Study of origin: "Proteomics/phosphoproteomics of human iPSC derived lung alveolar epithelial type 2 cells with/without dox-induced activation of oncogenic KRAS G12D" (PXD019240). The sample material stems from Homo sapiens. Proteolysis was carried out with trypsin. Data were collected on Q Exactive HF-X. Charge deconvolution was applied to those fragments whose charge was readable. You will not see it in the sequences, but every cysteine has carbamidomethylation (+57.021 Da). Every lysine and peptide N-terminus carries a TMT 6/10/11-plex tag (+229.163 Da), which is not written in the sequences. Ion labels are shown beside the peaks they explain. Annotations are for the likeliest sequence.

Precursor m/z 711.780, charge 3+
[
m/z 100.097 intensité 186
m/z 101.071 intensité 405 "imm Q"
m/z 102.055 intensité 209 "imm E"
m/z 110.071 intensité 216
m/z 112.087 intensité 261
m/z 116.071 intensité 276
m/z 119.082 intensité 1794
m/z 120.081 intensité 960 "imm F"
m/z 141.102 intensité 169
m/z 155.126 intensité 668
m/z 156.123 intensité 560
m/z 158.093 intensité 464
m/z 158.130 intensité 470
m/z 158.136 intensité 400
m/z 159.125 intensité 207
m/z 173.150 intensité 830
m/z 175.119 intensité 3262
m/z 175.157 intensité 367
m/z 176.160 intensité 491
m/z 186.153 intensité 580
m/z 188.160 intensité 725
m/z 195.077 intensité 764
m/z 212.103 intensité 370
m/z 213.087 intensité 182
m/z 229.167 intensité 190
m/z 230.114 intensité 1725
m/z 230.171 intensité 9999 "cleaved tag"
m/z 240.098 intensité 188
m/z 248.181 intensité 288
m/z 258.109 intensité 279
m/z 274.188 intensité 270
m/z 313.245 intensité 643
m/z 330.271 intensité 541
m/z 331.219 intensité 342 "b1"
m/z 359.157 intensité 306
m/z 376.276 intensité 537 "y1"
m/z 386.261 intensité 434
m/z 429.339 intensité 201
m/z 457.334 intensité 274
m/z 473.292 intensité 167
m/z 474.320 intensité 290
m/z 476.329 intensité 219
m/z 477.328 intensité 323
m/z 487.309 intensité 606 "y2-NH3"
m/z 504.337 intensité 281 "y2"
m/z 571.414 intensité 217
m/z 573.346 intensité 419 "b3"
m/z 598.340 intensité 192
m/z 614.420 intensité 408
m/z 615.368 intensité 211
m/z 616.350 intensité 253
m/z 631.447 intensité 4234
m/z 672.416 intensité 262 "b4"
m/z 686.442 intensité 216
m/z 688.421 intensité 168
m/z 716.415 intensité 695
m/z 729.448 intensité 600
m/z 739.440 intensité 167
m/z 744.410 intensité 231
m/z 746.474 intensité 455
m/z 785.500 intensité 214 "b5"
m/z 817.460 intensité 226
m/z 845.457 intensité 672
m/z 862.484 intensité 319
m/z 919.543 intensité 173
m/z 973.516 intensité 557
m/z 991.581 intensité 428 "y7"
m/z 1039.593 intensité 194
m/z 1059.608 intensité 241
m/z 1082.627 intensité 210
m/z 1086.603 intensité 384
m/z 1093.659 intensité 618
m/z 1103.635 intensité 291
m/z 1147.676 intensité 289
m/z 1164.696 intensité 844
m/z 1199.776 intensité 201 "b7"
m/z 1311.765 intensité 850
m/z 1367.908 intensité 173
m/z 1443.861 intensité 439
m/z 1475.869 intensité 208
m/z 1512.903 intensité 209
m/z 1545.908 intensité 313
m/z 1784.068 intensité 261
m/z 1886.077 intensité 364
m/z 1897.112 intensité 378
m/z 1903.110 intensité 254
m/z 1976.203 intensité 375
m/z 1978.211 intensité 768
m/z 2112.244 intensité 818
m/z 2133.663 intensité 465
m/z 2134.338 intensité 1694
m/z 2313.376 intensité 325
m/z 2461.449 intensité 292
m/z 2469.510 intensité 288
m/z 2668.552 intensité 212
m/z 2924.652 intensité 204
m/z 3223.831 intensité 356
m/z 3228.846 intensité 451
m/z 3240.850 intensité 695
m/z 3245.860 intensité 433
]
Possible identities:
- TLEVLKGPVSFQK - good
Modified residues: only the fixed ones
Elemental formula: C91[13C]12H172N19[15N]3O25
Calculated mass: 2132.3178 Da
Intensity explained: 25%
Species: Homo sapiens
Neutral mass: 2132.318 Da
Residues whose order the peaks leave open: L2-E3, P8-F11